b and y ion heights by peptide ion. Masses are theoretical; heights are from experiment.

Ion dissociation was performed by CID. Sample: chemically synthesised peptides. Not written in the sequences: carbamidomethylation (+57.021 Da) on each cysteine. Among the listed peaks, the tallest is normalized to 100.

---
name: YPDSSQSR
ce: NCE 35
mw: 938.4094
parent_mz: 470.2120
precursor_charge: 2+
mz: [776.35,679.30,564.27,477.24,463.18,390.21,388.68,376.15,262.15,261.12]
ab: [13,41,11,6,2,4,100,5,4,9]
label: ["y(7)","y(6)","y(5)","y(4)","b(4)","y(3)","y(7)++","b(3)","y(2)","b(2)"]

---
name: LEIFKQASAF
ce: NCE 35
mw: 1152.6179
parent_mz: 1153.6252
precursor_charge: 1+
mz: [988.55,917.51,911.50,830.48,798.41,759.44,651.35,631.38,523.25,503.29,356.22]
ab: [100,27,11,32,11,25,6,5,1,3,1]
label: ["b(9)","b(8)","y(8)","b(7)","y(7)","b(6)","y(6)","b(5)","y(5)","b(4)","b(3)"]

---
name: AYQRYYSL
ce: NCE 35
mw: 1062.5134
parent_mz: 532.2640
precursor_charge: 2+
mz: [932.43,845.39,829.42,701.36,682.33,545.26,519.27,496.75,466.72,423.20,415.21,382.20,363.17,235.11,219.13]
ab: [33,98,42,16,20,4,11,9,100,9,7,9,2,11,47]
label: ["b(7)","b(6)","y(6)","y(5)","b(5)","y(4)","b(4)","y(7)++","b(7)++","b(6)++","y(6)++","y(3)","b(3)","b(2)","y(2)"]

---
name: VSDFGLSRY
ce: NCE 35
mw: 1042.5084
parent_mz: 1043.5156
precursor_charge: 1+
mz: [862.44,857.42,742.39,595.32]
ab: [10,3,100,1]
label: ["b(8)","y(7)","y(6)","y(5)"]

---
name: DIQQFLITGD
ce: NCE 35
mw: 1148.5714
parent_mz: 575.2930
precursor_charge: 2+
mz: [959.52,858.47,793.41,745.39,665.35,632.30,518.28,485.24,405.20,357.18,292.11,191.07]
ab: [7,32,4,100,7,30,29,4,85,2,19,3]
label: ["b(8)","b(7)","y(7)","b(6)","y(6)","b(5)","y(5)","b(4)","y(4)","b(3)","y(3)","y(2)"]